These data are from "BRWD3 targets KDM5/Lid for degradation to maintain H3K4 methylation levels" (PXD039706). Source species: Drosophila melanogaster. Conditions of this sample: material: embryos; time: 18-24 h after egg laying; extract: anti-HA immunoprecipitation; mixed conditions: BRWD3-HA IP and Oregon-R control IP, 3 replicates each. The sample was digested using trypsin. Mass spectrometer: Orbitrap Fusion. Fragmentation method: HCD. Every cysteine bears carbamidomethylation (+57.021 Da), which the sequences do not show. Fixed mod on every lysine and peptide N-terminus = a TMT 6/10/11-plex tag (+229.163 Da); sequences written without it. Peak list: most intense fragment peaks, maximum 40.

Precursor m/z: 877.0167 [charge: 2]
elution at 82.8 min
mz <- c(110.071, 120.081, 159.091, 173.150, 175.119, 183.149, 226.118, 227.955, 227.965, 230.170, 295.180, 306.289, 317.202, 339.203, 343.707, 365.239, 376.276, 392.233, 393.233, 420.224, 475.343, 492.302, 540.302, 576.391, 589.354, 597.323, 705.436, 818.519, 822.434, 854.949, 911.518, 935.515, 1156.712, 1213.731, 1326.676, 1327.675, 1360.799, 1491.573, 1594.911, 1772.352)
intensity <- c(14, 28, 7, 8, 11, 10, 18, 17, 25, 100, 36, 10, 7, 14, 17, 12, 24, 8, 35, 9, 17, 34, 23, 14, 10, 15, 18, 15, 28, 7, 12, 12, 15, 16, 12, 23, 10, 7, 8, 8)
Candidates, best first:
1. YFGPQLLETVK [firm, 99%]
PTMs: only the fixed ones; Molecular formula: C78[13C]8H135N15[15N]2O21; Share of listed intensity explained: 55%; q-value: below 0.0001; Source protein: DNA-directed RNA polymerase II subunit RPB7 (Polr2G, Q9VFB5); Residues whose order the peaks leave open: P4-Q5
Explained peaks:
376.276 → y1
475.343 → y2
576.391 → y3
705.436 → y4
818.519 → y5
1156.712 → y8
1213.731 → y9
1360.799 → y10
393.233 → b1
540.302 → b2
597.323 → b3
822.434 → b5
935.515 → b6
365.239 → a1
339.203 → internal PQL
120.081 → immonium F
230.170 → whole tag